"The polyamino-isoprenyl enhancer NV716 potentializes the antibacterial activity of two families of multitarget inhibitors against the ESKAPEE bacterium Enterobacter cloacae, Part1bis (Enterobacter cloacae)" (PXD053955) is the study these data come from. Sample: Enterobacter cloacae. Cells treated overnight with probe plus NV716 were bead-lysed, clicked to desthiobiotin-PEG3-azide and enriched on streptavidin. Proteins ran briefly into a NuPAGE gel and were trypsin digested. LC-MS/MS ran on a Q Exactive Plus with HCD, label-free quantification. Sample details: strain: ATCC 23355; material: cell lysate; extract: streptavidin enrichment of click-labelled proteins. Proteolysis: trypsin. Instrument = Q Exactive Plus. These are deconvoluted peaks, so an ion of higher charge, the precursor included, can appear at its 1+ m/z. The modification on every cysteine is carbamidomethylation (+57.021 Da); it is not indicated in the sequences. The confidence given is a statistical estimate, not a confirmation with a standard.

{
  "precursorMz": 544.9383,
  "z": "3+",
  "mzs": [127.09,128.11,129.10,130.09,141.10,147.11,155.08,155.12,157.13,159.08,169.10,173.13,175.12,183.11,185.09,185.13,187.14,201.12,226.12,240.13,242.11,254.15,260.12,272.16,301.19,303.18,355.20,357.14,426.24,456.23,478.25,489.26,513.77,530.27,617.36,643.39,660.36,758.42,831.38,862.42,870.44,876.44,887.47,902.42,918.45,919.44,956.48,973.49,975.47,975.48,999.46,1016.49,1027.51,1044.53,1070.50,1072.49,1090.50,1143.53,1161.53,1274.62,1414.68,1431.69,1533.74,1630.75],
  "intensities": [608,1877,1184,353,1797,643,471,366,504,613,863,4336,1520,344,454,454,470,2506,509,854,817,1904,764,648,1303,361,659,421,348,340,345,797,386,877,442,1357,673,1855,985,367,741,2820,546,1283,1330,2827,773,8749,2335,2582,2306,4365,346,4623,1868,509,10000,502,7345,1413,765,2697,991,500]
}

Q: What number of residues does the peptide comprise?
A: The peptide is 16 residues long.

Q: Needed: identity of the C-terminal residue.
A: Lysine (K)

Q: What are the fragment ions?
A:
y1	147.11
y3	301.19
y6	643.39
y7	758.42
y8	918.45
y9	975.47
y10	1090.50
y11	1161.53
y12	1274.62
y15	1533.74
b2	201.12
y1-H2O	129.10
y1-NH3	130.09
y10-H2O	1072.49
y11-H2O	1143.53
y14-H2O	1414.68
b2-H2O	183.11
b3-H2O	240.13
a2	173.13
int(TGT-H2O)	242.11
int(GTL-H2O)	254.15
int(TGT)	260.12
int(GTL)	272.16

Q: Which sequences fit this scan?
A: {"VTGTLADGCDVSRPGK": "99%"}

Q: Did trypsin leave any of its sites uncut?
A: Zero missed sites.

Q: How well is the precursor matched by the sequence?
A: The error is -0.4 ppm, given a calculated m/z of 544.9385.

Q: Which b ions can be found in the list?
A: b2.